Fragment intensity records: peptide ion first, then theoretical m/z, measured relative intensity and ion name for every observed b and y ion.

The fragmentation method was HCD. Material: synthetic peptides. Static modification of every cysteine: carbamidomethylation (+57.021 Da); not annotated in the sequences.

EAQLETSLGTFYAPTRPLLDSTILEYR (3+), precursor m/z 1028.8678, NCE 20
175.119	2	y1
201.087	2	b2
329.146	30	b3
338.182	3	y2
442.230	18	b4
571.272	21	b5
672.320	10	b6
693.393	1	y5
738.414	1	y12++
759.352	7	b7
788.938	2	y13++
837.465	53	y14++
872.436	11	b8
872.983	30	y15++
881.473	6	y7
883.441	3	b16++
929.457	5	b9
954.515	27	y16++
996.500	3	y8
1028.049	24	y17++
1078.573	21	y18++
1107.084	100	y19++
1163.626	31	y20++
1177.573	3	b11
1207.142	36	y21++
1257.666	59	y22++
1319.721	3	y11
1322.187	36	y23++
1340.637	4	b12
1378.729	19	y24++
1411.674	4	b13
1442.758	2	y25++

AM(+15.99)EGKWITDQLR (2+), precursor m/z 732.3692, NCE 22
219.080	18	b2
348.122	19	b3
405.144	15	b4
416.262	57	y3
531.289	8	y4
533.239	20	b5
558.812	7	y9++
623.333	29	y10++
632.336	47	y5
696.851	15	y11++
719.318	24	b6
745.420	45	y6
832.402	21	b7
931.500	100	y7
1048.477	29	b9
1116.616	25	y9
1245.659	20	y10

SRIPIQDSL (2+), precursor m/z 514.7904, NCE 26
132.102	31	y1
219.134	48	y2
227.642	8	b4++
244.140	19	b2
284.184	4	b5++
334.161	14	y3
348.214	24	b6++
357.224	48	b3
405.727	25	b7++
449.243	35	b8++
454.277	2	b4
462.219	13	y4
567.361	100	b5
575.304	1	y5
672.356	17	y6
695.420	91	b6
785.440	7	y7
810.447	75	b7
897.479	42	b8

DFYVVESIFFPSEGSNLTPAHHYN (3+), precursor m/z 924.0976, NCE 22
263.103	15	b2
426.166	45	b3
525.234	44	b4
624.303	17	b5
738.332	9	y6
753.345	15	b6
762.347	49	y14++
835.882	56	y15++
839.379	4	y7
840.377	7	b7
909.416	100	y16++
953.461	7	b8
965.958	21	y17++
1009.474	45	y18++
1073.995	63	y19++
1123.529	78	y20++
1173.063	23	y21++
1254.595	9	y22++

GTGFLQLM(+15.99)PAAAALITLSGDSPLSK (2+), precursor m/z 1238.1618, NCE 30
147.113	3	y1
159.076	3	b2
216.098	2	b3
234.145	17	y2
363.166	21	b4
444.282	69	y4
476.250	27	b5
531.314	73	y5
604.309	28	b6
646.341	9	y6
703.362	42	y7
717.393	31	b7
790.394	76	y8
864.428	37	b8
903.478	32	y9
1004.526	84	y10
1117.610	33	y11
1230.694	26	y12
1301.731	28	y13
1372.768	29	y14
1443.805	15	y15
1514.842	6	y16
1611.895	100	y17
1758.931	7	y18
1872.015	2	y19

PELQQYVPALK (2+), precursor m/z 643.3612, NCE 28
147.113	37	y1
227.103	68	b2
260.197	25	y2
331.234	9	y3
340.187	31	b3
428.287	100	y4
468.245	26	b4
527.355	15	y5
596.304	17	b5
690.419	22	y6
759.367	10	b6
818.477	32	y7
858.436	38	b7
946.536	18	y8
1026.526	46	b9
1059.620	26	y9
1139.609	23	b10
1188.662	14	y10

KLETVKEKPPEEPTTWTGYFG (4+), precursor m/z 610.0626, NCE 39
223.108	100	y2
242.186	9	b2
371.229	17	b3
478.792	5	b8++
571.345	16	b5
699.440	9	b6
704.888	24	b12++
803.938	11	b14++
828.483	8	b7
854.462	22	b15++
956.578	12	b8

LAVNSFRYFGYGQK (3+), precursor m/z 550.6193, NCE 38
147.113	100	y1
185.128	83	b2
275.171	10	y2
332.193	35	y3
495.256	9	y4
552.278	22	y5
626.809	13	y10++
683.831	47	y11++
699.346	9	y6
733.365	25	y12++
768.883	20	y13++
1018.510	6	y8
1165.579	7	y9
1252.611	7	y10
1366.654	7	y11

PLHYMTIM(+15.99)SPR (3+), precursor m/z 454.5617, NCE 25
175.119	5	y1
180.106	2	y3++
211.144	2	b2
253.623	7	y4++
256.137	3	b4++
272.172	8	y2
310.165	10	y5++
321.657	7	b5++
348.203	10	b3
359.204	39	y3
360.689	4	y6++
372.181	17	b6++
426.209	1	y7++
428.723	4	b7++
502.241	3	b8++
506.239	100	y4
511.266	17	b4
545.757	1	b9++
576.270	4	y9++
619.323	19	y5
632.812	3	y10++
642.307	12	b5
720.371	20	y6
743.354	38	b6
851.411	2	y7
856.439	5	b7
1014.475	1	y8

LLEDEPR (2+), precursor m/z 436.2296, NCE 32
175.119	6	y1
227.175	14	b2
272.172	56	y2
379.688	2	y6++
401.214	21	y3
516.241	24	y4
645.284	100	y5
758.368	36	y6

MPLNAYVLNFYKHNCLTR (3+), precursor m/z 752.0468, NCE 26
175.119	4	y1
229.101	14	b2
342.185	38	b3
400.695	15	y6++
456.228	11	b4
464.743	3	y7++
527.265	13	b5
549.281	4	y4
663.324	11	y5
676.830	12	y10++
690.328	3	b6
733.372	28	y11++
782.906	29	y12++
789.396	9	b7
800.383	30	y6
864.438	56	y13++
899.956	43	y14++
928.478	12	y7
956.978	100	y15++
1013.520	57	y16++
1040.511	3	b17++
1062.046	54	y17++
1163.592	3	b10

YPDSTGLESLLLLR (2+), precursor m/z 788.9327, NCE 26
175.119	11	y1
261.123	11	b2
288.203	11	y2
376.150	17	b3
401.287	13	y3
463.182	11	b4
514.371	12	y4
564.230	10	b5
621.251	4	b6
627.455	5	y5
707.401	100	y13++
714.487	23	y6
734.336	8	b7
843.530	35	y7
863.378	7	b8
956.614	12	y8
1013.635	45	y9
1063.494	3	b10
1114.683	24	y10
1176.578	4	b11
1201.715	20	y11
1289.662	3	b12
1316.742	22	y12
1413.795	3	y13

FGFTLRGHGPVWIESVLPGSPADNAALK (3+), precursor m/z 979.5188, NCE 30
147.113	4	y1
487.254	4	b9++
516.314	12	y5
520.772	16	y11++
535.780	2	b10++
577.314	6	y12++
585.314	22	b11++
670.364	2	y14++
678.354	30	b12++
722.398	5	b6
734.886	22	y15++
734.896	22	b13++
799.417	46	b14++
799.431	46	y8
842.933	26	b15++
884.467	31	y17++
886.463	9	y9
892.468	16	b16++
916.479	15	b8
943.484	10	y10
949.010	17	b17++
973.500	8	b9
1040.537	100	y11
1153.608	16	b22++
1153.621	16	y12
1169.621	7	b11
1339.722	7	y14
1355.701	4	b12
1468.764	4	y15

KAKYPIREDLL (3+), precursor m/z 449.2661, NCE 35
132.102	78	y1
200.139	22	b2
245.186	3	y2
294.679	4	b5++
328.234	8	b3
428.250	4	y7++
491.298	8	b4
551.306	100	b9++
607.848	25	b10++
758.441	4	y6
855.493	9	y7
1101.605	3	b9